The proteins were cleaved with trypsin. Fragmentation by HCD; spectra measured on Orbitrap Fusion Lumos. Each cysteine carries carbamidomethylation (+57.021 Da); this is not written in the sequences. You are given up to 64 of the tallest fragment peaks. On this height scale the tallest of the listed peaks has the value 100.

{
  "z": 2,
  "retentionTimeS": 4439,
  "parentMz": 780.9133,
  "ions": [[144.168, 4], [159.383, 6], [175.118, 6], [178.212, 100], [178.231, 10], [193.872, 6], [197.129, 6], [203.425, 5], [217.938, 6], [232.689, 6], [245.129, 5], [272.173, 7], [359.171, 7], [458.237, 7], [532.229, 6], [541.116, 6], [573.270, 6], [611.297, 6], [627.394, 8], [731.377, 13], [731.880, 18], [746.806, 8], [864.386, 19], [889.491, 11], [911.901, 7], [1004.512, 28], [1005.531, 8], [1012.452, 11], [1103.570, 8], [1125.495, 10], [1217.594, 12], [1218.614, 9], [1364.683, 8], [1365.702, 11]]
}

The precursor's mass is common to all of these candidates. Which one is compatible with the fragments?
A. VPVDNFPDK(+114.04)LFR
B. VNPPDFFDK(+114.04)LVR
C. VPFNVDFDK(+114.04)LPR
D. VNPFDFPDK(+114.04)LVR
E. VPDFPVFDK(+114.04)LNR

C, sequence VPFNVDFDK(+114.04)LPR.

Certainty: almost certain
Annotation:
m/z 175.118: y1
m/z 197.129: b2
m/z 272.173: y2
m/z 359.171: internal-PFN
m/z 458.237: b4
m/z 627.394: y4
m/z 731.377: y11^2+
m/z 731.880: y11^2+ isotope
m/z 889.491: y6
m/z 1004.512: y7
m/z 1103.570: y8
m/z 1364.683: y10